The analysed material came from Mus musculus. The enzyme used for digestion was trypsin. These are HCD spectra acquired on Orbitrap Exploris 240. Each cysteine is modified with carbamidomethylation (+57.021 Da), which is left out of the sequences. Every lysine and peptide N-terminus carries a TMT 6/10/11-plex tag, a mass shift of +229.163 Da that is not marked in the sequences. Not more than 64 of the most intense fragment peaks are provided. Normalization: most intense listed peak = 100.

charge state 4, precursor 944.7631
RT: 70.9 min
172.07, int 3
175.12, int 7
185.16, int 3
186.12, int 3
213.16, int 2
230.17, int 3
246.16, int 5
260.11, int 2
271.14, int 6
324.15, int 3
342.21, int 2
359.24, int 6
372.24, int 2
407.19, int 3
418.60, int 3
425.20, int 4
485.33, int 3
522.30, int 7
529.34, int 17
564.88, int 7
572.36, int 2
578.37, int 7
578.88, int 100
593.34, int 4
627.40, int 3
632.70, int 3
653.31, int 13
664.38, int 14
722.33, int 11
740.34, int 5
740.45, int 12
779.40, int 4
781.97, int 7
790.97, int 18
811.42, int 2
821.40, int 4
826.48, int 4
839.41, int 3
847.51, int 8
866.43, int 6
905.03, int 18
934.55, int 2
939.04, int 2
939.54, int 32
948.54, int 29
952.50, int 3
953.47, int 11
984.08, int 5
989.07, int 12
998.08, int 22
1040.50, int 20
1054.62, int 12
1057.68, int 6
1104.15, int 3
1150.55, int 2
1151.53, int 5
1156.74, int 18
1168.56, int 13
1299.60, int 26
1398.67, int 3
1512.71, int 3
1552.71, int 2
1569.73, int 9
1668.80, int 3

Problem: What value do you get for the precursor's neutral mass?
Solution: First m/z − 1.00728, then × 4: 3775.023 Da.

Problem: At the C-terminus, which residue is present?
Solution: Arginine, R.

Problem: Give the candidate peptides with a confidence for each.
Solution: AALSAGKVPPETIDSVIVGNVMQSSSDAAYLAR (confidence 0.99)

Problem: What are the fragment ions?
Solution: 175.12 y(1) | 246.16 y(2) | 359.24 y(3) | 522.30 y(4) | 593.34 y(5) | 664.38 y(6) | 779.40 y(7) | 866.43 y(8) | 953.47 y(9) | 1040.50 y(10) | 1168.56 y(11) | 1299.60 y(12) | 1398.67 y(13) | 1512.71 y(14) | 1569.73 y(15) | 1668.80 y(16) | 372.24 b(2) | 485.33 b(3) | 572.36 b(4) | 1057.68 b(7) | 529.34 b(7)++ | 1156.74 b(8) | 578.88 b(8)++ | 627.40 b(9)++ | 740.45 b(11)++ | 790.97 b(12)++ | 847.51 b(13)++ | 905.03 b(14)++ | 948.54 b(15)++ | 998.08 b(16)++ | 1054.62 b(17)++ | 1104.15 b(18)++ | 342.21 y(3)-NH3 | 1150.55 y(11)-H2O | 1151.53 y(11)-NH3 | 1552.71 y(15)-NH3 | 781.97 b(12)-H2O++ | 939.54 b(15)-H2O++ | 989.07 b(16)-H2O++ | 172.07 internal-GN | 185.16 internal-VI-CO | 213.16 internal-VI | 260.11 internal-MQ | 271.14 internal-VGN | 324.15 internal-PPE | 425.20 internal-PPET | 653.31 internal-PPETID | 230.17 intact tag

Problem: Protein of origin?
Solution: 3-ketoacyl-CoA thiolase, mitochondrial (Acaa2, Q8BWT1), residues 39 to 71.

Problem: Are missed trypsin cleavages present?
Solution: The missed-cleavage count is 1, with no cut after K7.